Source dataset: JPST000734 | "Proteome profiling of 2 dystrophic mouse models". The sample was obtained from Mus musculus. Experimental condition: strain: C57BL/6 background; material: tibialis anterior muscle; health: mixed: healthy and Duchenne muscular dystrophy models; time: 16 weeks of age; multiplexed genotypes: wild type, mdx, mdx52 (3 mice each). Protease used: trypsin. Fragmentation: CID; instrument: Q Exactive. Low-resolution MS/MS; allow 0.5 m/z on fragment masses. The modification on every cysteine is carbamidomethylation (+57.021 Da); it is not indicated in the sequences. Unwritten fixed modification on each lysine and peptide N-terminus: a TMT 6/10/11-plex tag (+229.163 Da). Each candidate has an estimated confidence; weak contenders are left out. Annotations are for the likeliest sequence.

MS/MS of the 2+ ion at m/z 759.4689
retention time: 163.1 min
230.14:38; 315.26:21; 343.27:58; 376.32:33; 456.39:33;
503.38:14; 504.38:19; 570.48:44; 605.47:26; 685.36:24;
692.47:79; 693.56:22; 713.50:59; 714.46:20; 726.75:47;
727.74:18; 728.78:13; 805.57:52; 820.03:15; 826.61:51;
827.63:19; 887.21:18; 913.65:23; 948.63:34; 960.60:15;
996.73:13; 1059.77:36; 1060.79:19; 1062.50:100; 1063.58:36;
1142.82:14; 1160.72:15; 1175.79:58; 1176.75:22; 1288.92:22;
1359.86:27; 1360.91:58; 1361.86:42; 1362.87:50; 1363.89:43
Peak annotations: y1 +K = 376.32; y2 +Q = 504.38; y3 +T = 605.47; y4 +S = 692.47; y5 +L = 805.57; y6 +E[+14.0157] = 948.63; y7 +N = 1062.50; y8 +I = 1175.79; b1 +L = 343.27; b2 +I = 456.39; b3 +N = 570.48; b4 +E[+14.0157] = 713.50; b5 +L = 826.61; b6 +S = 913.65; b8 +TQ = 1142.82; b7-H2O = 996.73; a1 = 315.26; y4 M+1 = 693.56; b4 M+1 = 714.46; b5 M+1 = 827.63; y7 M+1 = 1063.58; y8 M+1 = 1176.75
Matches:
1) LINE[+14.0157]LSTQK, 90%
Modifications: methylation on E4; Monoisotopic mass: 1516.9230 Da; Precursor error: +0.1 ppm; Intensity explained: 62%; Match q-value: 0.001; Protein: Myosin-4 (Myh4, Q5SX39); Organism: Mus musculus; Precursor neutral mass: 1516.923 Da